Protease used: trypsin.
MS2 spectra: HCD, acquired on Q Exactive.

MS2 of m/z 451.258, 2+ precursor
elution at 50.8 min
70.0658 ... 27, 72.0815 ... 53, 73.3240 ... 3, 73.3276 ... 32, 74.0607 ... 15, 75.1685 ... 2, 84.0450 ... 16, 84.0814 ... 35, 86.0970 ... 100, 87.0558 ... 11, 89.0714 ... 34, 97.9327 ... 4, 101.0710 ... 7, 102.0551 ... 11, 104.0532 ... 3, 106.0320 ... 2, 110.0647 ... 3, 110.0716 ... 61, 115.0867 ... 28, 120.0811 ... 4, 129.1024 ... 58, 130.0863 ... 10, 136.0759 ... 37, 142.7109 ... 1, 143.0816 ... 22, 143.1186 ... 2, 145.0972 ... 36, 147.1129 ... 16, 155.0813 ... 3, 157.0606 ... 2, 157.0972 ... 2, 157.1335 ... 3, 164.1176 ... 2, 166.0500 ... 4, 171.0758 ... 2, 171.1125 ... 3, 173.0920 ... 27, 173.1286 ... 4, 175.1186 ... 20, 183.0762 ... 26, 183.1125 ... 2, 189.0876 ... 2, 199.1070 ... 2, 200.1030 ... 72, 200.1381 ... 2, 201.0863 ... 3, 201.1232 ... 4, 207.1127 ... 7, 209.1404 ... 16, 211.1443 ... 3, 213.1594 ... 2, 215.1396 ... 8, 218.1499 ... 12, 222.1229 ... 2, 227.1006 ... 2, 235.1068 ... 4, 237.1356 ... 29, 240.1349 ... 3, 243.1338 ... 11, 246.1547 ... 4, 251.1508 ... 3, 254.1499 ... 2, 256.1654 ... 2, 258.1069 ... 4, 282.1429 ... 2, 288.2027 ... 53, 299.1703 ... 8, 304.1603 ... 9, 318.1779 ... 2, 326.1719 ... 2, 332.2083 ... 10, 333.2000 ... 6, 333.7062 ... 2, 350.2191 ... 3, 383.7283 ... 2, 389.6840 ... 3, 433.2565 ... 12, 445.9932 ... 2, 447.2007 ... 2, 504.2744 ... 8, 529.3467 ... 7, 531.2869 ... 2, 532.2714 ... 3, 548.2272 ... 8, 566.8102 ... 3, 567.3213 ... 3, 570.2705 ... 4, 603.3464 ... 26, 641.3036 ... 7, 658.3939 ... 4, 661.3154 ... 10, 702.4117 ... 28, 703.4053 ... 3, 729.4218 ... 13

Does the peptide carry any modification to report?
The answer is no.

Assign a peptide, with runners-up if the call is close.
#1 AQVVTDIR - 95%

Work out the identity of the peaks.
y1 175.1186, y2 288.2027, y4 504.2744, y5 603.3464, y6 702.4117, b2 200.1030, b3 299.1703, b2-NH3 183.0762, b3-NH3 282.1429, immonium V 72.0815, immonium T 74.0607, immonium Q-NH3 84.0450, immonium L/I 86.0970, immonium Q 101.0710

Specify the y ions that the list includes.
y1, y2, y4, y5 and y6.

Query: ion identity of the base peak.
That's immonium L/I at m/z 86.0970, in other words the immonium ion of leucine or isoleucine.

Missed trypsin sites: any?
No missed cleavages.